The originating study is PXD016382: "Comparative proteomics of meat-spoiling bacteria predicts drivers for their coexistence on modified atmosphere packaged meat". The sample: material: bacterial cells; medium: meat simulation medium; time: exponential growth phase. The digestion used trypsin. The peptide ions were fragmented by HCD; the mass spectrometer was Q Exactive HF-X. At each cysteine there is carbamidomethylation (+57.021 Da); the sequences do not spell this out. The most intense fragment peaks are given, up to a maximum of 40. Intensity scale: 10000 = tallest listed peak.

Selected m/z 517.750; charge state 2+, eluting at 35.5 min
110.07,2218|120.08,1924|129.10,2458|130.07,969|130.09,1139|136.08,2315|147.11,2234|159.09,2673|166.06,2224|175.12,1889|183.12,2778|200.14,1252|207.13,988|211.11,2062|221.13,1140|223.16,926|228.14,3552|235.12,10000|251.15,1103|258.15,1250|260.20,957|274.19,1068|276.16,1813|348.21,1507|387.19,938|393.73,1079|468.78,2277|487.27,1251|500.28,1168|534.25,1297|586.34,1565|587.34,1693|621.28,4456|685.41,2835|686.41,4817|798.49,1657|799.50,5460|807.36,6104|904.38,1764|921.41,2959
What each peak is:
147.11 → y1
276.16 → y2
534.25 → y4
621.28 → y5
807.36 → y6
921.41 → y7
228.14 → b2
129.10 → y1-H2O
130.09 → y1-NH3
258.15 → y2-H2O
387.19 → y3-H2O
904.38 → y7-NH3
211.11 → b2-NH3
200.14 → a2
159.09 → Imm-W
Candidate peptides:
* LNWSEEEK (prob. 99%)
Modified residues: none
Formula: C45H67N11O17
Calculated mass: 1033.4716 Da
Taxon: Carnobacterium maltaromaticum
Observed mass: 1033.485 Da
Residues the ladder does not order: none